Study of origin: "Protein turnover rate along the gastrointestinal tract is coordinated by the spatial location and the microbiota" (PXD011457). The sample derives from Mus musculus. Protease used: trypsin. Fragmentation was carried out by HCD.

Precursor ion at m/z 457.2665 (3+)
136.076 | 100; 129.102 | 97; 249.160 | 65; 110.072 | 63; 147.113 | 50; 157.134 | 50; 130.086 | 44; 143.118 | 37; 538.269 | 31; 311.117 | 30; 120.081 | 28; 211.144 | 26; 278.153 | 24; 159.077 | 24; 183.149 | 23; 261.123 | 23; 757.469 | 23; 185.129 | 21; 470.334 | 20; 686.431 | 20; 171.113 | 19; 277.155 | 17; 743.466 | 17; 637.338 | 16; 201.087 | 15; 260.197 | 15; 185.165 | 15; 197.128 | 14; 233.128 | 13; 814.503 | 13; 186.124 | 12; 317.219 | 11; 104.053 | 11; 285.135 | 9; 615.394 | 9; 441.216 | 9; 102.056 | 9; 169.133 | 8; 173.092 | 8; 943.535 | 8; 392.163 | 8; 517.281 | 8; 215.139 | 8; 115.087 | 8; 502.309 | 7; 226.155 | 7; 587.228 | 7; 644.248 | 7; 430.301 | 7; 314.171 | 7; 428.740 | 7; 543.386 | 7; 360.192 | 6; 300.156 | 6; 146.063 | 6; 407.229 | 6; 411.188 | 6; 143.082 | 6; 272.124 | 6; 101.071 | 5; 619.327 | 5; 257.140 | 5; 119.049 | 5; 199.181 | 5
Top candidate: LAELE(+57.02)AALQRAK
Conf.: 0.70
Close rivals: none close
Neutral mass: 1368.778 Da
Ion assignments:
imm. Q 101.071
imm. E 102.056
y(1)-H2O 129.102
y(1)-NH3 130.086
y(1) 147.113
a(2) 157.134
b(2) 185.129
b(3) 314.171
y(4) 502.309
y(5) 615.394
y(6) 686.431
y(7) 757.469
y(8) 943.535